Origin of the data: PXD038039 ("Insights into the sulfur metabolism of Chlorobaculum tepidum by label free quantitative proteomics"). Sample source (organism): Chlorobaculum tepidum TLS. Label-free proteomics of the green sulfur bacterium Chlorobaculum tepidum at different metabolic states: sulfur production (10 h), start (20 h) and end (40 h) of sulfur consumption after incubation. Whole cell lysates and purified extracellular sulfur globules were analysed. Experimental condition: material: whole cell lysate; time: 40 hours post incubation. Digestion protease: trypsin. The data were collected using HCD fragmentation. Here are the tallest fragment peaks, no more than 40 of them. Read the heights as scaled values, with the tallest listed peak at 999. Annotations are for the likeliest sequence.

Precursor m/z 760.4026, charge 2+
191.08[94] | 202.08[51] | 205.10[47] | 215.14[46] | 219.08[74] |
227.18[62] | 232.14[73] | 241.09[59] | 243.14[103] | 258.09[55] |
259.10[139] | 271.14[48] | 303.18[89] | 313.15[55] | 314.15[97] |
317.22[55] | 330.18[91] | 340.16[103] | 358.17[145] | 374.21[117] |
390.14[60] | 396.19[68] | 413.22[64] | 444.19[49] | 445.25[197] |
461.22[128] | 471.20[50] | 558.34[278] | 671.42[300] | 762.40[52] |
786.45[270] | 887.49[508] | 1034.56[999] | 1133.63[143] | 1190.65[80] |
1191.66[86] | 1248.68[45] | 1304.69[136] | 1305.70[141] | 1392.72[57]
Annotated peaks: 445.25 -> b(4), 558.34 -> b(5) +I, 671.42 -> b(6) +L, 887.49 -> b(8) +TD
Putative peptide: IPHPILTDEDLEK (prob. 90%)
Theoretical neutral mass: 1518.7930 Da; Precursor error: -1.5 ppm; Intensity explained: 24%; Backbone bonds with an ion: 4 of 12; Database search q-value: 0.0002; Species: Chlorobaculum tepidum; Neutral mass: 1518.791 Da; Order not fixed by the main ion series: I1-P4, T7-D8, E9-K13